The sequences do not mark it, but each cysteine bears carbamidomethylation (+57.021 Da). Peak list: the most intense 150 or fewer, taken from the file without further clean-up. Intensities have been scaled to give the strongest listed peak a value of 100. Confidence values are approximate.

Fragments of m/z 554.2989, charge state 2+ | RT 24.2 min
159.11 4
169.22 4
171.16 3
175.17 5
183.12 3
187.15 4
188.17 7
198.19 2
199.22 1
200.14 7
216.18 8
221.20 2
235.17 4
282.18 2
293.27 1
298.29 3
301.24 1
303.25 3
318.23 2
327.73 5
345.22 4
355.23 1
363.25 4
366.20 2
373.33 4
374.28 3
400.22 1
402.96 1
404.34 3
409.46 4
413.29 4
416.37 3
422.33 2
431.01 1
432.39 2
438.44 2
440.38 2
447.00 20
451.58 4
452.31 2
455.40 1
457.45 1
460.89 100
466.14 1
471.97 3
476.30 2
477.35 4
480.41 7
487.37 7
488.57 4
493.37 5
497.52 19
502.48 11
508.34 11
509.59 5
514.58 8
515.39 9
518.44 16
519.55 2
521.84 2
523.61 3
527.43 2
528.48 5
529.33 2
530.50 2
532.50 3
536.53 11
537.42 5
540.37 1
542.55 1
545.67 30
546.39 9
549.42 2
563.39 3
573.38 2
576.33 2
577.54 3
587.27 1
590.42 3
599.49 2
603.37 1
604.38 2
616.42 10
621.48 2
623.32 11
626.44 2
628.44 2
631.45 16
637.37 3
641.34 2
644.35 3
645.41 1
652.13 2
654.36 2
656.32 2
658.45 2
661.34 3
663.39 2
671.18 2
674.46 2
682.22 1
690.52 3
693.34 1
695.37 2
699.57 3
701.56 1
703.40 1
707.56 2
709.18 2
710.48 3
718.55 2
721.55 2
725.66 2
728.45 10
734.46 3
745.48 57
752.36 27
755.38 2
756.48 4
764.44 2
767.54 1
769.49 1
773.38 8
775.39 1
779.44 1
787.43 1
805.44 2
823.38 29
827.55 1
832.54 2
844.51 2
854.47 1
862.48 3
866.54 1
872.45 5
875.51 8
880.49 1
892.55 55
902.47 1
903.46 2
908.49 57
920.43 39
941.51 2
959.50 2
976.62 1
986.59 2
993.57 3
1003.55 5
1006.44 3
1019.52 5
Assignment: NTFNLNTKR
Estimated confidence: very high
Modifications: none
Molecular formula: C47H78N16O15
Monoisotopic mass: 1106.5833 Da
Mass error: -0.0 ppm
Backbone bonds with an ion: 8 of 8
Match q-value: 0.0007
Assignments:
y1	175.17
y2	303.25
y3	404.34
y4	518.44
y5	631.45
y6	745.48
y7	892.55
y7^2	447.00
y8	993.57
y8^2	497.52
b2	216.18
b3	363.25
b4	477.35
b5	590.42
b7	805.44
y6-17	728.45
y7-17	875.51
b2-18	198.19
b3-18	345.22
a2	188.17
prec-18^2	545.67
y4 isotope	519.55

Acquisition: Sample conditions: run type: fraction series; organism: Candidatus Nanohaloarchaeum antarcticus with Halorubrum lacusprofundi (enrichment co-culture); material: cells (whole cell protein extract); extract: SDS-PAGE gel slice, in-gel trypsin digest; fraction: gel slice 52-95 kDa. Proteins were digested with trypsin. The data come from Orbitrap Fusion Lumos. Fragment m/z values are accurate only to about 0.5.